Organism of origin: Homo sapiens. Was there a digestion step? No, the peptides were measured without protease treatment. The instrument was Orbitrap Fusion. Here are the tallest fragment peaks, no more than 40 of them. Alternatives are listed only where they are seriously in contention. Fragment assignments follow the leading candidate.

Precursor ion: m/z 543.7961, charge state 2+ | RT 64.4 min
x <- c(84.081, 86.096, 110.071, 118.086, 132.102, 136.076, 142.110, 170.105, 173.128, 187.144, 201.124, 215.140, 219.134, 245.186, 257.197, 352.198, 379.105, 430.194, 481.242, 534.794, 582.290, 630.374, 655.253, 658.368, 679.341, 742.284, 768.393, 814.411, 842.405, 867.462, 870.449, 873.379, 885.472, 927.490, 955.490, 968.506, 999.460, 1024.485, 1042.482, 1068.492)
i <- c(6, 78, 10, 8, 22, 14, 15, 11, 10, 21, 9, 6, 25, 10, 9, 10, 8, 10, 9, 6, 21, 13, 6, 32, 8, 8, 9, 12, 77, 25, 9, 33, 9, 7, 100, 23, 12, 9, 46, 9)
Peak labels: 86.096 [immonium L/I], 110.071 [immonium H], 132.102 [y1], 136.076 [immonium Y], 187.144 [a2], 215.140 [b2], 245.186 [y2], 352.198 [b3], 481.242 [b4], 534.794 [precursor-H2O 2+], 582.290 [b5], 679.341 [b6], 814.411 [a7], 842.405 [b7], 927.490 [a8], 955.490 [b8]
Suggested sequence: TLHETPYIL - 99%
PTMs: none; Monoisotopic mass: 1085.5757 Da; Matched intensity: 54%